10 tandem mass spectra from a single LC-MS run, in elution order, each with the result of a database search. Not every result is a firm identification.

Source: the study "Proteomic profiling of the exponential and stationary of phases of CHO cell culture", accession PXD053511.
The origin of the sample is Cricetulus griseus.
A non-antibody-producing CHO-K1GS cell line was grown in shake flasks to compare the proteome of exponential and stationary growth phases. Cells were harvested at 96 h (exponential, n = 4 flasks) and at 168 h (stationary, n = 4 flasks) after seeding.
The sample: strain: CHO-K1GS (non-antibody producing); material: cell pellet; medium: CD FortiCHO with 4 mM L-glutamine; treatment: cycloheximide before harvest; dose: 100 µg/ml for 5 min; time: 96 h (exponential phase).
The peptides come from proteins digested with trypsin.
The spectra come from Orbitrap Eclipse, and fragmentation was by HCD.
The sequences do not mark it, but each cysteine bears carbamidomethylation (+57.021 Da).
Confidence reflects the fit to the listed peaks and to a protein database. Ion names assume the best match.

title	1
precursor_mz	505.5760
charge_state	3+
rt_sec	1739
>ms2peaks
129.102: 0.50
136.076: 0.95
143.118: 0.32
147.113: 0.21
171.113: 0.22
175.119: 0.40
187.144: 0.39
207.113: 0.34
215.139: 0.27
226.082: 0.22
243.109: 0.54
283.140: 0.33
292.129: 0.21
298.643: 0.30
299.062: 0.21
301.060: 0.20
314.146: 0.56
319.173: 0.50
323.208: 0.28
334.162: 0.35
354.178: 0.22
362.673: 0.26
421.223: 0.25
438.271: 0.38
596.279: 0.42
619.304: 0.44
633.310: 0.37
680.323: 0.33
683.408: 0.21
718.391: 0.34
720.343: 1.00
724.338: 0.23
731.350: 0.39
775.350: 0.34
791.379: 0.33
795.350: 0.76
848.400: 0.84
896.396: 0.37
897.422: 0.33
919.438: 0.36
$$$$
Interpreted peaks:
y1+ +R	175.119
y3+ +GS	319.173
y5+ +QW	633.310
y6+ +S	720.343
y7+ +A	791.379
y8+ +G	848.400
y9+ +A	919.438
b2+ +NQ	243.109
b3+ +A	314.146
b6+ +PGQ	596.279
b8+ +AG	724.338
b2-NH3+	226.082
internal-PGQ	283.140
internal-QAPG	354.178
Best candidate: NQAPGQAGASQWGSR
ID confidence: 0.99

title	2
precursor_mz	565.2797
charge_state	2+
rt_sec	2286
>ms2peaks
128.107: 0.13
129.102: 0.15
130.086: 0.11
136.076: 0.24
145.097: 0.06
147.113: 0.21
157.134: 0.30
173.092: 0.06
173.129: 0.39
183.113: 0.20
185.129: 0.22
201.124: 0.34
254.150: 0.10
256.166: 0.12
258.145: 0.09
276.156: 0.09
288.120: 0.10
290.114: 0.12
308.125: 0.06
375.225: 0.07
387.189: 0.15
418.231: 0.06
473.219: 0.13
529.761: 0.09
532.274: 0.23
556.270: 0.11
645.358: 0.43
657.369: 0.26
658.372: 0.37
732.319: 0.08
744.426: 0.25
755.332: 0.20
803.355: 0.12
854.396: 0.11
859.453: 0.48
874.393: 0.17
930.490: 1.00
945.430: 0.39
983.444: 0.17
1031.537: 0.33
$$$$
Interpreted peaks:
y1+ +K	147.113
y2+ +E	276.156
y4+ +AA	418.231
y9++	529.761
b8+	854.396
b9+ +E	983.444
y1-H2O+	129.102
y1-NH3+	130.086
y2-H2O+	258.145
parent-H2O++	556.270
Best candidate: APREEEAAEK
ID confidence: 0.90

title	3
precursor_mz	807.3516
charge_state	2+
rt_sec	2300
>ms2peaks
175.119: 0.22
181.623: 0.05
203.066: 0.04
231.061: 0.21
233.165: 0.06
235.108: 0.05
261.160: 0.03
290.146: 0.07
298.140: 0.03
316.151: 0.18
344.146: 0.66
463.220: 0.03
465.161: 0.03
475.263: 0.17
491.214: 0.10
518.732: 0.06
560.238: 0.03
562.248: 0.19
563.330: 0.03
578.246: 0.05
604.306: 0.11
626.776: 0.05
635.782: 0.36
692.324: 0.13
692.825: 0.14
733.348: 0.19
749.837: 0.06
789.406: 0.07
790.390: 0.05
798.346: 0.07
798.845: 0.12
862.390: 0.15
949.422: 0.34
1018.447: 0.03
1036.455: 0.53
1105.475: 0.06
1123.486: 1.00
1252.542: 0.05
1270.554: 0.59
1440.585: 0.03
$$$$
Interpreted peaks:
y1+ +R	175.119
y2+ +D	290.146
y4+ +GK	475.263
y5+ +E	604.306
y6+ +E	733.348
y7+ +E	862.390
y8+ +S	949.422
y9+ +S	1036.455
y9++	518.732
y10+ +S	1123.486
y10++	562.248
y11+ +F	1270.554
y11++	635.782
y12++ +I	692.324
y13++ +D	749.837
b2+ +DD	231.061
b3+ +I	344.146
b4+ +F	491.214
b5+ +S	578.246
y9-H2O+	1018.447
y10-H2O+	1105.475
y11-H2O+	1252.542
y11-H2O++	626.776
b5-H2O+	560.238
a2+	203.066
a3+	316.151
a4+	463.220
parent-H2O++	798.346
parent-NH3++	798.845
internal-IF-CO	233.165
internal-FS	235.108
internal-IF	261.160
y12++ isotope	692.825
Best candidate: DDIFSSSEEEGKDR
ID confidence: 0.99

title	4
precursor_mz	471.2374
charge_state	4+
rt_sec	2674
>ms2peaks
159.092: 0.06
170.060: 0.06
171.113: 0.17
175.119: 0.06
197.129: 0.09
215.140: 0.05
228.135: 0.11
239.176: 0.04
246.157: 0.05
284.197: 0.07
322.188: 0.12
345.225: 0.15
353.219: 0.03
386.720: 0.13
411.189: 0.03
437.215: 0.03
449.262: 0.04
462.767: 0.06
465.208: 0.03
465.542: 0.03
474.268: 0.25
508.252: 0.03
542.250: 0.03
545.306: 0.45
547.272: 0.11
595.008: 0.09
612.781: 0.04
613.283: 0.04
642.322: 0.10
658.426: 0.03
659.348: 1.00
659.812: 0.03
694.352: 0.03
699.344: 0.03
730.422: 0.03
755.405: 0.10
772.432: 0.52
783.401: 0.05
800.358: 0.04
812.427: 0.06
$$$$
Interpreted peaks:
y1+ +R	175.119
y2+ +F	322.188
y3+ +D	437.215
y4+ +A	508.252
y6+ +YE	800.358
y13+++	547.272
a2+	215.140
Best candidate: ELPEEEKKVYEADFR
ID confidence: 0.90
Probably mixed in: GLLNAEVAR [z=2] - b2+ 171.113, y2+ 246.157, b3+ 284.197, y3+ 345.225, y4+ 474.268, y5+ 545.306, y6+ 659.348, y7+ 772.432

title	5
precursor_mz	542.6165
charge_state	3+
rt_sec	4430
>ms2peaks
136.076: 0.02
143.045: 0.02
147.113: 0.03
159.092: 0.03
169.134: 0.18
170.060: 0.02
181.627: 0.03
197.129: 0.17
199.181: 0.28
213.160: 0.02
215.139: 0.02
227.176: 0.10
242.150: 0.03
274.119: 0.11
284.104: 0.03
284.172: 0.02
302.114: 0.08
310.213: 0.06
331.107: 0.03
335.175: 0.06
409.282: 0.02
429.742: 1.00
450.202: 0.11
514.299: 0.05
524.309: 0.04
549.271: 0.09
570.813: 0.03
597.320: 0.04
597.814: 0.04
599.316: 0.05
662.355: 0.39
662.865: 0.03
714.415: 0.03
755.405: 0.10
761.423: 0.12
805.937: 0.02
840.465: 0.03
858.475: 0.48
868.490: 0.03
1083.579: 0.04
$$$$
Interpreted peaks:
y1+ +K	147.113
y2+ +H	284.172
y5+ +SVE	599.316
y7+ +GV	755.405
y8+ +L	868.490
y10+ +NT	1083.579
y12++ +IQ	662.865
b2+ +DW	302.114
y11-H2O++	597.320
y11-NH3++	597.814
b2-H2O+	284.104
a2+	274.119
immonium W	159.092
Best candidate: DWIQNTLGVSVEHK
ID confidence: 0.99

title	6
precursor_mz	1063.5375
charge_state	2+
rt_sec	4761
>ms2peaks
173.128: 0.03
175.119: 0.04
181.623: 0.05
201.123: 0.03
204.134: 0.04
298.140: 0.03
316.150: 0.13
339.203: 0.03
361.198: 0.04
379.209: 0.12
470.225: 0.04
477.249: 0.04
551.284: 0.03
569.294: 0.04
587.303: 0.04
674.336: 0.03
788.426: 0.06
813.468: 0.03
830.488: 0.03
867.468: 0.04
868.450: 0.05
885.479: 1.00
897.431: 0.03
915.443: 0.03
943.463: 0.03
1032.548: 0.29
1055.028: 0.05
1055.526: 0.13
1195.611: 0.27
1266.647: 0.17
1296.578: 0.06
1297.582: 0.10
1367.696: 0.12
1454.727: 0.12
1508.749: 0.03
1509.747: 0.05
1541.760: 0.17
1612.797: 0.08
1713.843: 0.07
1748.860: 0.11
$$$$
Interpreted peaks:
y2+ +GK	204.134
y4+ +CL	477.249
y11+	1296.578
b3+ +QLH	379.209
b7+	830.488
b3-H2O+	361.198
b7-NH3+	813.468
parent-NH3++	1055.028
Best candidate: QLHPQLLPTDDYLDCLGK
ID confidence: 0.60
Probably mixed in: SLDVTASSTAYFPPGATLSSR [z=2] - y1+ 175.119, b2+ 201.123, b3+ 316.150, b6+ 587.303, b7+ 674.336, y8+ 788.426, y9+ 885.479, y10+ 1032.548, y11+ 1195.611, y12+ 1266.647, y13+ 1367.696, y14+ 1454.727, y15+ 1541.760, y16+ 1612.797, y17+ 1713.843

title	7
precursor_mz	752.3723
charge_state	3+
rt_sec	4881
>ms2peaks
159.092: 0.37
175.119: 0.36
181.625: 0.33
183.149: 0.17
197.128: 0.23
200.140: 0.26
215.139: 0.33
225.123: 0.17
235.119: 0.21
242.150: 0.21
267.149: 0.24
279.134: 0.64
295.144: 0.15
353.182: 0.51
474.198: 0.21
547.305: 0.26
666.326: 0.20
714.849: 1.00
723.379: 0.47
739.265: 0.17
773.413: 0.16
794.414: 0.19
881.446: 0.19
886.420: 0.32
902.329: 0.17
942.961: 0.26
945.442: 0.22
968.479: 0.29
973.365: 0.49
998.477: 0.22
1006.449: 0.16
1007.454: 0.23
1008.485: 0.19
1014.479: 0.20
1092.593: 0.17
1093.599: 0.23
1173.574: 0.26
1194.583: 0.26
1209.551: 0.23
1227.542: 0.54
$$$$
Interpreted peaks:
y9+	1194.583
y10++ +H	666.326
y11++ +P	714.849
y14++ +VED	886.420
y15++ +L	942.961
b2-H2O+	225.123
b3-H2O+	353.182
a2+	215.139
immonium W	159.092
Best candidate: ELQLVEDPHWNFQEETLK
ID confidence: 0.90

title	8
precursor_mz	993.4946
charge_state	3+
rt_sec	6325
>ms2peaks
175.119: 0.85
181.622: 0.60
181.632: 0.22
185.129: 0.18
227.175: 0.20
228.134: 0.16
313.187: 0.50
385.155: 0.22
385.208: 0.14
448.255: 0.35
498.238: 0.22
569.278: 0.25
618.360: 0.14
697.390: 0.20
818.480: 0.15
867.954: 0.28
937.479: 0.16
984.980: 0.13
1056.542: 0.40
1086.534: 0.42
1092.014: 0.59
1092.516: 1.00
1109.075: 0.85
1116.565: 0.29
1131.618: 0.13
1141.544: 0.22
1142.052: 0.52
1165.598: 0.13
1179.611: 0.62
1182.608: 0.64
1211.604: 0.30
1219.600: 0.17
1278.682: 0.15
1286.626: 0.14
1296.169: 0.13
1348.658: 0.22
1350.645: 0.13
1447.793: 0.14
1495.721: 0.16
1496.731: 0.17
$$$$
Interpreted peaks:
y9+	1116.565
y11+ +TM	1348.658
y12+ +F	1495.721
y19++	1092.014
y20++ +V	1141.544
y22++ +GV	1219.600
b2+ +LA	185.129
b3+ +Q	313.187
b7+	697.390
b24-NH3++	1286.626
internal-VEGV	385.208
y19++ isotope	1092.516
y20++ isotope	1142.052
y12+ isotope	1496.731
Best candidate: LAQVEGVVPYGANNAFTMPLHMTFWGK
ID confidence: 0.90

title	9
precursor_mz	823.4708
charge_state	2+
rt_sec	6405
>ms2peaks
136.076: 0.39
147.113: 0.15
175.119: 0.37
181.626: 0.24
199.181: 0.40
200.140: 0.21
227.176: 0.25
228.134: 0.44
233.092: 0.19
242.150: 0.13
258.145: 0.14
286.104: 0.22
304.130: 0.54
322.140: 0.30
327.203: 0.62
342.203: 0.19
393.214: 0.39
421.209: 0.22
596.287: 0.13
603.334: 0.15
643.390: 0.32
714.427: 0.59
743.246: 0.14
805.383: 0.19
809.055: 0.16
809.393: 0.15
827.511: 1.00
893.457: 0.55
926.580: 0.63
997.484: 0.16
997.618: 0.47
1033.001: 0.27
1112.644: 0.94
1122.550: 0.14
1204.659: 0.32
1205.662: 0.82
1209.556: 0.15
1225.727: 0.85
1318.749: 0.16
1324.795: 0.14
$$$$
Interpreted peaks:
y1+ +R	175.119
y6+	643.390
y7+ +A	714.427
y8+ +I	827.511
y9+ +V	926.580
y10+ +A	997.618
y11+ +D	1112.644
y12+ +L	1225.727
y13+ +V	1324.795
b3+ +YSA	322.140
b4+ +V	421.209
b2-H2O+	233.092
b3-H2O+	304.130
a4+	393.214
internal-LL-CO	199.181
internal-LL	227.176
internal-AGL	242.150
internal-SAV	258.145
immonium Y	136.076
Best candidate: YSAVLDAVIANAGLLR
ID confidence: 0.99

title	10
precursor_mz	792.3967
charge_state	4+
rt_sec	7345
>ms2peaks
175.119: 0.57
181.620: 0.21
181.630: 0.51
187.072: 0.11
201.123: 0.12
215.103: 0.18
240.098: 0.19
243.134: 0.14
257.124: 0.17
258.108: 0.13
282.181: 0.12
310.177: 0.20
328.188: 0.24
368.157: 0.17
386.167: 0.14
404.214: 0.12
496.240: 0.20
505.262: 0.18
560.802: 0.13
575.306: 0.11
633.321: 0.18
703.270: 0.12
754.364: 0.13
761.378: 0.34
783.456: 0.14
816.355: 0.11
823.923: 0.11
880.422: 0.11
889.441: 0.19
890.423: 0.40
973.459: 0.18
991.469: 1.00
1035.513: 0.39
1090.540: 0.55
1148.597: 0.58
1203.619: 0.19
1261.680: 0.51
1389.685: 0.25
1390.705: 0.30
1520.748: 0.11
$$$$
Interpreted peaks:
y3+ +EQK	404.214
y4+ +T	505.262
y5+ +Q	633.321
y6+ +Q	761.378
y7+ +E	890.423
y8+ +T	991.469
y8++	496.240
y9+ +V	1090.540
y10+ +I	1203.619
y12+ +GE	1389.685
b2+ +(ac)-AT	215.103
b3+ +I	328.188
b9+	1035.513
b10+ +I	1148.597
b11+ +I	1261.680
b14++ +EQQ	823.923
b15++ +M	889.441
y8-H2O+	973.459
b3-H2O+	310.177
internal-GE	187.072
internal-VT	201.123
internal-EQ-H2O	240.098
internal-IE	243.134
internal-QQ	257.124
internal-EQ	258.108
internal-EQQ-H2O	368.157
internal-EQQ	386.167
Best candidate: (ac)-ATIEEIAHQIIEQQMGEIVTEQQTEQK
ID confidence: 0.99